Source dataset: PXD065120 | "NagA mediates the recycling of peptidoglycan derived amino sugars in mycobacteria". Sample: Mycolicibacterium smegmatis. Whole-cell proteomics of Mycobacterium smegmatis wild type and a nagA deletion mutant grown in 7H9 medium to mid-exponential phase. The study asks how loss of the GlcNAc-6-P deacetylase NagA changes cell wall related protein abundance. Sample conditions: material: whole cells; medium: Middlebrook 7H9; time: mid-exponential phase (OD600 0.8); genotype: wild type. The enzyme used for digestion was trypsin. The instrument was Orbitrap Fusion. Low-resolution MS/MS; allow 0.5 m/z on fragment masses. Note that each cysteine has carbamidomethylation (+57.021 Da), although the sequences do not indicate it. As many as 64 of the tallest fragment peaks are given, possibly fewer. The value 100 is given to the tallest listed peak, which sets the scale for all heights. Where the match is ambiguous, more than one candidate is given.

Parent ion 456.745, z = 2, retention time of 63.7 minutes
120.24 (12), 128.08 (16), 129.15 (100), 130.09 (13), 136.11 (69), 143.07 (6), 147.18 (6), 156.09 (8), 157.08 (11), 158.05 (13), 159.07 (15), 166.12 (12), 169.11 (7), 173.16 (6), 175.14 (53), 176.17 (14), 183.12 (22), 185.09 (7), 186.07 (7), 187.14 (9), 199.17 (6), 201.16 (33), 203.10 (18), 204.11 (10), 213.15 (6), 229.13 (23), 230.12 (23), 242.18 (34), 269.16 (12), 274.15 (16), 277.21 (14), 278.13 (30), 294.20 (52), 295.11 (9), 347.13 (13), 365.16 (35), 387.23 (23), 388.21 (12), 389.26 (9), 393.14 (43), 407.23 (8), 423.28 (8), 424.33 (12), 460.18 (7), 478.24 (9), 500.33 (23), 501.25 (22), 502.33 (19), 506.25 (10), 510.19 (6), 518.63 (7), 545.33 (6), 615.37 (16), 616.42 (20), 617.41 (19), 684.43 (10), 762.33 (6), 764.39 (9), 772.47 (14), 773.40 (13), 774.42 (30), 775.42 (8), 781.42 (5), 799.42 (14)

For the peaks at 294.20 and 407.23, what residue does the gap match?
Taking the difference yields 113.03, in agreement with leucine or isoleucine (L/I), residue mass 113.08.

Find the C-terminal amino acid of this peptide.
The residue is phenylalanine (F).

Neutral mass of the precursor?
The calculation (m/z − 1.00728) × 2 returns 911.475 Da.

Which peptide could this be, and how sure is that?
IDGGYLKF (99%)

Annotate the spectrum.
120.24: F immonium
136.11: Y immonium
166.12: y1+
201.16: a2+
229.13: b2+
294.20: y2+
407.23: y3+
506.25: b5+
684.43: y6+
781.42: y7-H2O+
799.42: y7+

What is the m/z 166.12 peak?
Ion: y1+. m/z: 166.12. Corresponds to the last residue (F), charge 1+.

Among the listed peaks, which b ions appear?
b2 and b5.

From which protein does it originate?
2-deoxy-D-gluconate 3-dehydrogenase (MSMEG_3379, A0QXP6), residues 254 to 261.